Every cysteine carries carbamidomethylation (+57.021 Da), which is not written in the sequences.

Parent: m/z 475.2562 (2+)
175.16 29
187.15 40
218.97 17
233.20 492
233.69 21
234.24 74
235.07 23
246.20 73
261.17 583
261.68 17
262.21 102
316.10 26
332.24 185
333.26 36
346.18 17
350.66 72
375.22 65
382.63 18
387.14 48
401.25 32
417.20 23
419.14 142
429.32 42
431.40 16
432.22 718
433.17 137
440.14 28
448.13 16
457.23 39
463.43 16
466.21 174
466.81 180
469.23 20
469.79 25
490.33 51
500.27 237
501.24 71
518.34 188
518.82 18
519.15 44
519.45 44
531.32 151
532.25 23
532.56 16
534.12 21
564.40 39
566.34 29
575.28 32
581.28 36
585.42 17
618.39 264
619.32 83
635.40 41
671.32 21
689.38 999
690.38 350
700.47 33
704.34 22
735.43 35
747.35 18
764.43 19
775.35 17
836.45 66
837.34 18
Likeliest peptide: LFASVGEAR, firm
Modifications: none
Intensity explained: 80%
Bonds covered: 8 of 8
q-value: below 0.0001
Protein: cGMP-dependent protein kinase (AB1Y20_012674, A0AB34ILH4)
Position in protein: 116-124
Species: Prymnesium parvum
Ions assigned: y1 at 175.16; a2 at 233.20; y2 at 246.20; b2 at 261.17; b3 at 332.24; y3 at 375.22; b4-18 at 401.25; b4 or y8(2+) at 419.14; y4 at 432.22; y4 isotope at 433.17; parent-18(2+) at 466.21; a5 at 490.33; b5-18 at 500.27; b5-18 isotope at 501.24; b5 at 518.34; y5 at 531.32; y5 isotope at 532.25; b6 at 575.28; y6 at 618.39; y6 isotope at 619.32; y7-18 at 671.32; y7 at 689.38; y7 isotope at 690.38; b7 at 704.34; y8 at 836.45; y8 isotope at 837.34

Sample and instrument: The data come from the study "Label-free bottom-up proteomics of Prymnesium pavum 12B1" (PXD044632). Organism of origin: Prymnesium parvum. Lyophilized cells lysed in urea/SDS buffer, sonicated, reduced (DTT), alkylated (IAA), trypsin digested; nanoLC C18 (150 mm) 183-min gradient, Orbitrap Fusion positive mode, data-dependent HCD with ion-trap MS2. The sample: strain: 12B1; material: lyophilized cell pellet; extract: tryptic peptides (urea/SDS lysate). The proteins had been digested by trypsin. Recorded with CID fragmentation (instrument: Orbitrap Fusion). Fragments were measured at unit resolution, so match them within 0.5 m/z.